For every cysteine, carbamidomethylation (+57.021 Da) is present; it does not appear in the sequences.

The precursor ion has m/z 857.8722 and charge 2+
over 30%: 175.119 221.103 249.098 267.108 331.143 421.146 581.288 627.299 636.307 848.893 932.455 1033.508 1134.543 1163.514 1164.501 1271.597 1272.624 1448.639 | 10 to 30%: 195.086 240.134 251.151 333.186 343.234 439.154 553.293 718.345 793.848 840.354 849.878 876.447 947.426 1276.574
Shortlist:
1. EHGDLSENAEYHSAR | 0.90
Elemental formula: C70H103N23O28; Explained intensity: 35%; Cleavages seen: 6 of 14; Protein's organism: Ruegeria pomeroyi
Peak assignments: 175.119 = y1, 249.098 = b2-18, 267.108 = b2, 333.186 = y3, 421.146 = b4-18, 439.154 = b4, 947.426 = y8, 1163.514 = y10, 1276.574 = y11, 1448.639 = y13
Looks chimeric with: VCAIHTTGSQSGNGAVR [z=2] - 331.143 = b3, 932.455 = y10, 1134.543 = y12, 1271.597 = y13

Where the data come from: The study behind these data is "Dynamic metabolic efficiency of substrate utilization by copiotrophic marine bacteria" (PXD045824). The study's record names Alteromonas macleodii and Ruegeria pomeroyi DSS-3. The sample: strain: DSS-3; material: cells; medium: acetate. Proteolysis: trypsin. Instrument: Orbitrap Fusion.